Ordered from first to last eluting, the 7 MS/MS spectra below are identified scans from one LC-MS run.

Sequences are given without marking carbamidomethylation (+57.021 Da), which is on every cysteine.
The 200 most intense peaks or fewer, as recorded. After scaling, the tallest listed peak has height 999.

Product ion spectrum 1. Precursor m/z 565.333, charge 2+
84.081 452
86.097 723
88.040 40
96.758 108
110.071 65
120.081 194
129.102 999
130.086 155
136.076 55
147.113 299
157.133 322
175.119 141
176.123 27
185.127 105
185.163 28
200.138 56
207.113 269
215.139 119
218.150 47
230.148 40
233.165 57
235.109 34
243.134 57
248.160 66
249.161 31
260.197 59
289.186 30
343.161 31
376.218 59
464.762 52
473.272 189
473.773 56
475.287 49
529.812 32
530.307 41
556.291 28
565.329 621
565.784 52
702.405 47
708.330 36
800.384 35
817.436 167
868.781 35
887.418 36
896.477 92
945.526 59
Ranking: {"ALKDNIVSAAK": "99%"}
Fragment annotation:
m/z 84.081: Imm-K-NH3
m/z 86.097: Imm-L/I
m/z 88.040: Imm-D
m/z 129.102: y1-H2O
m/z 130.086: y1-NH3
m/z 147.113: y1
m/z 157.133: a2
m/z 185.127: b2
m/z 200.138: y2-H2O
m/z 218.150: y2
m/z 289.186: y3
m/z 343.161: internal DNI
m/z 376.218: y4
m/z 464.762: y9-NH3++
m/z 473.272: y9++
m/z 473.773: y9++ isotope
m/z 475.287: y5
m/z 529.812: y10++
m/z 565.329: precursor++
m/z 702.405: y7
m/z 817.436: y8
m/z 945.526: y9

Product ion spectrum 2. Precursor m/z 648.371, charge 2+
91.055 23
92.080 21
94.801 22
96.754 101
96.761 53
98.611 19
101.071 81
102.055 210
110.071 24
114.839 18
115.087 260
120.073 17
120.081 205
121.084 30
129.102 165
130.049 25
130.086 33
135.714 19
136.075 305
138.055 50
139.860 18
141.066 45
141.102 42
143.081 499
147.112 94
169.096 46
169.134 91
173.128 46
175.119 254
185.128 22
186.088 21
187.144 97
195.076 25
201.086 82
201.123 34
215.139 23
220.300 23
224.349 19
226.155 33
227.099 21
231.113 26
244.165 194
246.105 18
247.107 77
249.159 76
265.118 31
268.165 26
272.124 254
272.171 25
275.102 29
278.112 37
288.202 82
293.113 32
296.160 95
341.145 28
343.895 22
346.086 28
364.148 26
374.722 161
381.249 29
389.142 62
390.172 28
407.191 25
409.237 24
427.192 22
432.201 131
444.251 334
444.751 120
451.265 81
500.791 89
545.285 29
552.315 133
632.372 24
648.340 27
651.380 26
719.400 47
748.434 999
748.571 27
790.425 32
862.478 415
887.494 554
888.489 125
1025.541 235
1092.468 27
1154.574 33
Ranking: {"(-17.03)-QALLPASSEIKR": "90%"}
Fragment annotation:
m/z 101.071: Imm-Q
m/z 102.055: Imm-E
m/z 175.119: y1
m/z 268.165: a3
m/z 296.160: b3
m/z 444.251: y8++
m/z 444.751: y8++ isotope
m/z 500.791: y9++
m/z 552.315: b11-H2O++
m/z 632.372: y5
m/z 719.400: y6
m/z 887.494: y8
Likely interfering peptide: AAEYNPVTYIR, 2+, precursor 648.83. Ions: b2 143.081, b3 272.124, y2 288.202, y3 451.265, y5 651.380, y6 748.434, y7 862.478, y8 1025.541, y9 1154.574

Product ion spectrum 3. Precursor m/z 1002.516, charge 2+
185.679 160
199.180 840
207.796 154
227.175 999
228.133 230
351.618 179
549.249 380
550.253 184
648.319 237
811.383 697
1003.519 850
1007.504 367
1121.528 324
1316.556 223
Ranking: {"IIVSGNGLENPVYVGEESK": "90%"}
Fragment annotation:
m/z 199.180: a2
m/z 227.175: b2
m/z 549.249: y5
m/z 550.253: y5 isotope
m/z 648.319: y6
m/z 811.383: y7
m/z 1007.504: y9

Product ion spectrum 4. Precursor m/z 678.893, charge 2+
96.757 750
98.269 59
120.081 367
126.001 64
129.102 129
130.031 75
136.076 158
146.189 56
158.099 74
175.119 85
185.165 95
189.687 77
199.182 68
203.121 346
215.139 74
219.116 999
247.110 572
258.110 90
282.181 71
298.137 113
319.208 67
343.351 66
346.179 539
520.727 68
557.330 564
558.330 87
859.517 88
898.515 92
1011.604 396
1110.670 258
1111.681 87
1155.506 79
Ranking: {"M(+15.99)VVLDLIPEAIK": "90%"}
Fragment annotation:
m/z 129.102: y1-H2O
m/z 219.116: a2
m/z 247.110: b2
m/z 282.181: b3-CH4SO
m/z 298.137: internal PEA
m/z 346.179: b3
m/z 557.330: y5
m/z 558.330: y5 isotope
m/z 898.515: y8
m/z 1011.604: y9
m/z 1110.670: y10
m/z 1111.681: y10 isotope

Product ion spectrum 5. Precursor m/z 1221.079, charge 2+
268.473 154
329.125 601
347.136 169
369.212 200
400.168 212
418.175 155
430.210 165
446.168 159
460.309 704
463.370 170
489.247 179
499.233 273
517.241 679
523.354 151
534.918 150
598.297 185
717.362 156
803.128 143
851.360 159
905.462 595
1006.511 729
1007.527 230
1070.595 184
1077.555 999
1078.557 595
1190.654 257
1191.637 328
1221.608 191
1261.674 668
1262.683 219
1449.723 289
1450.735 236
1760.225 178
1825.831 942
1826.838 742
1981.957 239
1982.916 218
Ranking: {"VSCLGVTCDGMAIATGSWDSLLK": "99%"}
Fragment annotation:
m/z 329.125: b3-H2O
m/z 347.136: b3
m/z 418.175: internal SCLG
m/z 430.210: internal CLGV
m/z 460.309: y4
m/z 489.247: a5
m/z 499.233: b5-H2O
m/z 517.241: b5
m/z 598.297: b6-H2O
m/z 717.362: b7
m/z 905.462: y8
m/z 1006.511: y9
m/z 1077.555: y10
m/z 1078.557: y10 isotope
m/z 1190.654: y11
m/z 1261.674: y12
m/z 1262.683: y12 isotope
m/z 1449.723: y14
m/z 1450.735: y14 isotope
m/z 1825.831: y17
m/z 1826.838: y17 isotope
m/z 1981.957: y19

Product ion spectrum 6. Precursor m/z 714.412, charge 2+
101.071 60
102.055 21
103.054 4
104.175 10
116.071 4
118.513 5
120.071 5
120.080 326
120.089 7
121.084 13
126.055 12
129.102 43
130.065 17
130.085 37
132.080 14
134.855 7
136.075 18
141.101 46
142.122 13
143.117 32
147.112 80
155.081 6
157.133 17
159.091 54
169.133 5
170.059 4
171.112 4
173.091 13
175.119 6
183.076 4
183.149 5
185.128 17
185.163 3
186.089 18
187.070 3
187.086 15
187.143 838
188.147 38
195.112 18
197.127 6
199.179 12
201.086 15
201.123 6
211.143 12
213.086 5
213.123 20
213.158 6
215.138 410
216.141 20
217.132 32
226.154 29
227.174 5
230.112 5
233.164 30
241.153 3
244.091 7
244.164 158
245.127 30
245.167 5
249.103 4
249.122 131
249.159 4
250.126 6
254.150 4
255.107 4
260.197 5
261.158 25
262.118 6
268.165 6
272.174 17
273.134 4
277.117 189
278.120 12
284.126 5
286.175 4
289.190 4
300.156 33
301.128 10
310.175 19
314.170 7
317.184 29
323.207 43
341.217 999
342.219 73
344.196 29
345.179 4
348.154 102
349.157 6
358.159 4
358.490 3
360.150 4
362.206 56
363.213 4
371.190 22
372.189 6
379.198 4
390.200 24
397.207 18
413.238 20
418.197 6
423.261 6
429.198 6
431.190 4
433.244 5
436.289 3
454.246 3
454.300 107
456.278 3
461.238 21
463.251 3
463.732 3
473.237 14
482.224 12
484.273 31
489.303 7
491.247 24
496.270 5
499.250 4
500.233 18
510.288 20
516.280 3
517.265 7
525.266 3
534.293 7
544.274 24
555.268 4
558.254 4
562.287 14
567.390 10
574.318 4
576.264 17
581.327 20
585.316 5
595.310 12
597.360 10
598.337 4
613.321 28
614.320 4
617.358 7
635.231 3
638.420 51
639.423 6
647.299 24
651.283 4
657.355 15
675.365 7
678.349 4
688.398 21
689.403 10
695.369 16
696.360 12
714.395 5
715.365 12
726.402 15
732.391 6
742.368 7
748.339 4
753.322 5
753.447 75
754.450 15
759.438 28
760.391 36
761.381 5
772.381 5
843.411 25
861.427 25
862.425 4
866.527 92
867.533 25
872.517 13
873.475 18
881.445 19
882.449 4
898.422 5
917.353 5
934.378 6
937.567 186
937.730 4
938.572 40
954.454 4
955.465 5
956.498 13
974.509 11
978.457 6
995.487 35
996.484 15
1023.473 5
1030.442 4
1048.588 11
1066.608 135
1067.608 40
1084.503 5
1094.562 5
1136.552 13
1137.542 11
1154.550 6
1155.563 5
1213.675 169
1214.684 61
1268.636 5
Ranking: {"TLFEALDAILPPK": "99%"}
Fragment annotation:
m/z 102.055: Imm-E
m/z 120.080: Imm-F
m/z 121.084: Imm-F isotope
m/z 129.102: y1-H2O
m/z 130.085: y1-NH3
m/z 147.112: y1
m/z 157.133: internal AL-CO
m/z 173.091: internal EA-CO
m/z 183.076: internal EA-H2O
m/z 183.149: internal LP-CO
m/z 185.128: internal AL
m/z 187.070: internal DA
m/z 187.143: a2
m/z 188.147: a2 isotope
m/z 195.112: internal PP
m/z 197.127: b2-H2O
m/z 199.179: internal IL-CO
m/z 201.086: internal EA
m/z 211.143: internal LP
m/z 215.138: b2
m/z 216.141: b2 isotope
m/z 226.154: y2-H2O
m/z 227.174: internal IL
m/z 233.164: internal LF-CO
m/z 244.164: y2
m/z 245.167: y2 isotope
m/z 249.122: internal FE-CO
m/z 250.126: internal FE-CO isotope
m/z 261.158: internal LF
m/z 277.117: internal FE
m/z 278.120: internal FE isotope
m/z 300.156: internal ALD
m/z 314.170: internal EAL
m/z 323.207: y3-H2O
m/z 341.217: y3
m/z 342.219: y3 isotope
m/z 344.196: b3-H2O
m/z 348.154: internal FEA
m/z 349.157: internal FEA isotope
m/z 362.206: b3
m/z 363.213: b3 isotope
m/z 371.190: internal ALDA
m/z 372.189: internal LFE-H2O
m/z 390.200: internal LFE
m/z 413.238: internal LDAI
m/z 429.198: internal EALD
m/z 436.289: y4-H2O
m/z 454.300: y4
m/z 461.238: internal LFEA
m/z 463.251: a4
m/z 473.237: b4-H2O
m/z 491.247: b4
m/z 534.293: a5
m/z 544.274: b5-H2O
m/z 562.287: b5
m/z 598.337: y11-H2O++
m/z 638.420: y6
m/z 639.423: y6 isotope
m/z 657.355: b6-H2O
m/z 675.365: b6
m/z 753.447: y7
m/z 754.450: y7 isotope
m/z 772.381: b7-H2O
m/z 861.427: b8
m/z 862.425: b8 isotope
m/z 866.527: y8
m/z 867.533: y8 isotope
m/z 937.567: y9
m/z 938.572: y9 isotope
m/z 956.498: b9-H2O
m/z 974.509: b9
m/z 1066.608: y10
m/z 1067.608: y10 isotope
m/z 1213.675: y11
m/z 1214.684: y11 isotope
Likely interfering peptide: LWFNEDELVNWNASLYK, 3+, precursor 714.35. Ions: y2 310.175, y3 423.261, y4 510.288, y5 581.327, y6 695.369, y7 881.445, y8 995.487, y9 1094.562

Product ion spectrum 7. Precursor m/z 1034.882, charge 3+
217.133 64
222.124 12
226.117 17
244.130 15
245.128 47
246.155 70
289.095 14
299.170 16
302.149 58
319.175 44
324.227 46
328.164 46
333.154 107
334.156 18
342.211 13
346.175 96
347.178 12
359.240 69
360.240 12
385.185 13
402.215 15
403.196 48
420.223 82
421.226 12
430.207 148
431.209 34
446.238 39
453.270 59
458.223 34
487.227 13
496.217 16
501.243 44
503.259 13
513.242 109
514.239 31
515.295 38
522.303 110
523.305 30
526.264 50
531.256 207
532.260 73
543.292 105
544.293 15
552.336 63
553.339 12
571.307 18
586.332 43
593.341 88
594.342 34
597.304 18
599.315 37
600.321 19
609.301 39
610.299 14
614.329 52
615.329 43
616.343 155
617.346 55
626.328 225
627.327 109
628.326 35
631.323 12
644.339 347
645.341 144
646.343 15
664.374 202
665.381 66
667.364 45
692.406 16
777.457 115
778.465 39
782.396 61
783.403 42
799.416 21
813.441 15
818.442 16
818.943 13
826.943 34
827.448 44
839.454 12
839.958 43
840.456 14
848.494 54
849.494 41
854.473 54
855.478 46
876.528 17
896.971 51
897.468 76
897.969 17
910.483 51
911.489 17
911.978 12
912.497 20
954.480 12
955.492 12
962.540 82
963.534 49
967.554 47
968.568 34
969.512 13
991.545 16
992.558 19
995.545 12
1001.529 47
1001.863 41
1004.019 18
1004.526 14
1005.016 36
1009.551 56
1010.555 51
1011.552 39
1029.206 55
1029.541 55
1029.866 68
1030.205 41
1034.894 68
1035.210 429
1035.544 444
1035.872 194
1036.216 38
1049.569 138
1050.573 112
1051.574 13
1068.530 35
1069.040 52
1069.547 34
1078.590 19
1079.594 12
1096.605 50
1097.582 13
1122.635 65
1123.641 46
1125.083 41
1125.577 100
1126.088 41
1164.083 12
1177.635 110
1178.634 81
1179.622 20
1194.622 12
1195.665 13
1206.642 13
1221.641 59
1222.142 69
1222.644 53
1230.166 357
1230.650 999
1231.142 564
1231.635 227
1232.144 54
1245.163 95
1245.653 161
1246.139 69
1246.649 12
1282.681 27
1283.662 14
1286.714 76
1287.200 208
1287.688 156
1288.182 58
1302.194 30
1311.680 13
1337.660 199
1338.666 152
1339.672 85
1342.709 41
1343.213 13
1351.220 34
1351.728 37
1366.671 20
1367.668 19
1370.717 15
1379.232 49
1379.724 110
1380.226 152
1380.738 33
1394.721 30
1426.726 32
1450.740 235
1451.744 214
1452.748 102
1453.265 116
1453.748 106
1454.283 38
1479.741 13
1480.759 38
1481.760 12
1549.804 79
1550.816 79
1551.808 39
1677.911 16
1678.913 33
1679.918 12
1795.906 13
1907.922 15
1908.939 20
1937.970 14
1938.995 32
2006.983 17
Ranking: {"TPFGQLPILEVDDKVLCQSNAIAAYLAR": "99%"}
Fragment annotation:
m/z 217.133: internal PF-CO
m/z 244.130: internal DK
m/z 245.128: internal PF
m/z 246.155: y2
m/z 289.095: internal CQ
m/z 299.170: internal GQL
m/z 302.149: internal PFG
m/z 324.227: internal LPI
m/z 328.164: b3-H2O
m/z 333.154: internal FGQ
m/z 334.156: internal FGQ isotope
m/z 342.211: y3-NH3
m/z 346.175: b3
m/z 347.178: b3 isotope
m/z 359.240: y3
m/z 360.240: y3 isotope
m/z 385.185: b4-H2O
m/z 403.196: b4
m/z 430.207: internal PFGQ
m/z 431.209: internal PFGQ isotope
m/z 446.238: internal FGQL
m/z 453.270: internal PILE
m/z 458.223: internal VDDK
m/z 503.259: a5
m/z 513.242: b5-H2O
m/z 522.303: y4
m/z 523.305: y4 isotope
m/z 531.256: b5
m/z 532.260: b5 isotope
m/z 543.292: internal PFGQL
m/z 544.293: internal PFGQL isotope
m/z 552.336: internal PILEV
m/z 553.339: internal PILEV isotope
m/z 593.341: y5
m/z 594.342: y5 isotope
m/z 616.343: a6
m/z 617.346: a6 isotope
m/z 626.328: b6-H2O
m/z 627.327: b6-H2O isotope
m/z 628.326: b6-H2O 2nd isotope
m/z 644.339: b6
m/z 645.341: b6 isotope
m/z 646.343: b6 2nd isotope
m/z 664.374: y6
m/z 665.381: y6 isotope
m/z 667.364: internal PILEVD
m/z 777.457: y7
m/z 778.465: y7 isotope
m/z 818.442: b15-NH3++
m/z 818.943: b15-NH3++ isotope
m/z 826.943: b15++
m/z 827.448: b15++ isotope
m/z 839.454: y15++
m/z 848.494: y8
m/z 849.494: y8 isotope
m/z 854.473: b8
m/z 855.478: b8 isotope
m/z 896.971: y16++
m/z 897.468: y16++ isotope
m/z 897.969: y16++ 2nd isotope
m/z 954.480: y17++
m/z 962.540: y9
m/z 967.554: b9
m/z 1004.019: y18++
m/z 1004.526: y18++ isotope
m/z 1029.206: precursor-NH3+++
m/z 1029.541: precursor-NH3+++ isotope
m/z 1049.569: y10
m/z 1050.573: y10 isotope
m/z 1051.574: y10 2nd isotope
m/z 1068.530: y19++
m/z 1069.040: y19++ isotope
m/z 1069.547: y19++ 2nd isotope
m/z 1078.590: b10-H2O
m/z 1079.594: b10-H2O isotope
m/z 1096.605: b10
m/z 1125.083: y20++
m/z 1125.577: y20++ isotope
m/z 1126.088: y20++ 2nd isotope
m/z 1177.635: y11
m/z 1178.634: y11 isotope
m/z 1195.665: b11
m/z 1221.641: y22-NH3++
m/z 1222.142: y22-NH3++ isotope
m/z 1222.644: y22-NH3++ 2nd isotope
m/z 1230.166: y22++
m/z 1337.660: y12
m/z 1338.666: y12 isotope
m/z 1339.672: y12 2nd isotope
m/z 1370.717: y25-NH3++
m/z 1379.232: y25++
m/z 1379.724: y25++ isotope
m/z 1380.226: y25++ 2nd isotope
m/z 1380.738: y25++ 3rd isotope
m/z 1450.740: y13
m/z 1451.744: y13 isotope
m/z 1452.748: y13 2nd isotope
m/z 1453.748: y13 3rd isotope
m/z 1549.804: y14
m/z 1550.816: y14 isotope
m/z 1551.808: precursor++
m/z 1677.911: y15

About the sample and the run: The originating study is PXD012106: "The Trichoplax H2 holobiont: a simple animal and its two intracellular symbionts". Species: Trichoplax sp. H2. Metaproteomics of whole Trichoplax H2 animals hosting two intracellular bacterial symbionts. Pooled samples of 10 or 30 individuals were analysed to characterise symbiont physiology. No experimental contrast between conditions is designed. The sample: material: whole animals. The protease used was trypsin. Instrument used: Q Exactive. Fragmentation used: HCD.